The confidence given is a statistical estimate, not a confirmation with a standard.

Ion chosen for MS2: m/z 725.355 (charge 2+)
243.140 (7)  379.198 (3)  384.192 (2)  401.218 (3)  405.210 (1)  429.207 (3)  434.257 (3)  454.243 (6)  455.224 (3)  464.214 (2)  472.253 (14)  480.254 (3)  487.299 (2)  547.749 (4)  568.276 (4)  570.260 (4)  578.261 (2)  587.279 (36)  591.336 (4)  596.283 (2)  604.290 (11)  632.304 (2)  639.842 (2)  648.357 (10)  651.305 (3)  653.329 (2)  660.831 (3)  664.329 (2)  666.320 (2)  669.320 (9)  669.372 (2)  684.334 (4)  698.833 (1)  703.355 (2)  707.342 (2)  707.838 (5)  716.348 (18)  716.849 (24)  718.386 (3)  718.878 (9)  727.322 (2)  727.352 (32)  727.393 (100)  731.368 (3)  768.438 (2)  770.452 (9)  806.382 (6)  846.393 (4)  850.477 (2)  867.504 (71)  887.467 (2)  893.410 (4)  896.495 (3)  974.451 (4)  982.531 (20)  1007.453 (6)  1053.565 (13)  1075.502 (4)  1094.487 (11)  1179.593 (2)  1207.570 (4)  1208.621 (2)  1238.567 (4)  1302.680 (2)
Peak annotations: y(3) +TER = 405.210; y(4) +Y = 568.276; y(5) +T = 669.320; y(6) +H = 806.382; y(7) +S = 893.410; y(8) +N = 1007.453; y(9) +S = 1094.487; y(9) 2+ = 547.749; y(10) +L = 1207.570; y(10) 2+ = 604.290; y(11) 2+ +L = 660.831; y(5)-H2O = 651.305; parent-H2O 2+ = 716.348; parent-H2O 2+ isotope = 716.849
Leading candidate: ELLSNSHTYTER (very strong)
Modified residues: none | Bonds covered: 9 of 11 | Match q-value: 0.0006 | Precursor neutral mass: 1448.695 Da | Order not shown by the fragments: T10-R12

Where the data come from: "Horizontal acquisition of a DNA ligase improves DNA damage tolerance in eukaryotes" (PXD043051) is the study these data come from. The sample originates from Adineta vaga. Sample details: material: whole animal soluble protein extract. Cleavage enzyme: trypsin. Mass spectrometer: timsTOF Pro.